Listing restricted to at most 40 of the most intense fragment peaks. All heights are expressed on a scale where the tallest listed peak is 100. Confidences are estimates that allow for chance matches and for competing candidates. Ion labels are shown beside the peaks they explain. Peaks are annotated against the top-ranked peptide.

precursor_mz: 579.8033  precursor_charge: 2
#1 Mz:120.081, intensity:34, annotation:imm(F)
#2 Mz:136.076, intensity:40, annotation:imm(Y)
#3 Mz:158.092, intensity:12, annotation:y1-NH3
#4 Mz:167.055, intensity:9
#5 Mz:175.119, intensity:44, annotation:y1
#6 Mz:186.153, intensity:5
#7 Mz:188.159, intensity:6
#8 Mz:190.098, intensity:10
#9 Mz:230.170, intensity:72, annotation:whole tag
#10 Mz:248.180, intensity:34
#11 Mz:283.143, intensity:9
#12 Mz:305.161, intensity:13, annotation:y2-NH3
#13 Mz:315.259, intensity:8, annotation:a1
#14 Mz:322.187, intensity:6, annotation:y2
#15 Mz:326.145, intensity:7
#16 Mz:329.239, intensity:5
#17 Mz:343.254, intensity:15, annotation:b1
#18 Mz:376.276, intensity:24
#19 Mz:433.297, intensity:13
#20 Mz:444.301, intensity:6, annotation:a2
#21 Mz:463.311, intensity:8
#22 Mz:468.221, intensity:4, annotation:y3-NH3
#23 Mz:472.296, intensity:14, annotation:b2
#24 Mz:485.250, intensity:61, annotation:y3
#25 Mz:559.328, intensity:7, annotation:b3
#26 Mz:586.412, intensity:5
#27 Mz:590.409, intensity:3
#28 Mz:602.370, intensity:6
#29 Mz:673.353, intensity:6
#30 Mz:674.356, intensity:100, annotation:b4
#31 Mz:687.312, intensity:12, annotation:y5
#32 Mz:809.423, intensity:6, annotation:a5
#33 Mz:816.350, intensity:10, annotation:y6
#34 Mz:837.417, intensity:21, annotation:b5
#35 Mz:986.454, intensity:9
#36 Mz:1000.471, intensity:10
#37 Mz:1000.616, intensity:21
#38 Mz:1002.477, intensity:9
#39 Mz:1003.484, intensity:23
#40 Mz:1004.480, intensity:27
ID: (tmt)-LESDYFR - very high, 99%
Modified residues: a TMT 6/10/11-plex tag on the N-terminus
Matched intensity: 66%
Protein match: ERO1-like protein alpha (ERO1A, Q96HE7)
Protein positions: 69-75
Protein's organism: Homo sapiens
Observed mass: 1157.592 Da
Stretches of unproven order: none

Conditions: Sample: Homo sapiens. Recorded for this sample: material: lung tissue; clinical group: never-smoker lung adenocarcinoma without EGFR or ALK alteration; extract: tryptic peptides, high-pH reversed-phase fraction, global proteome; fraction: 11. Proteolysis was carried out with trypsin. Mass spectrometer Q Exactive, fragmentation HCD.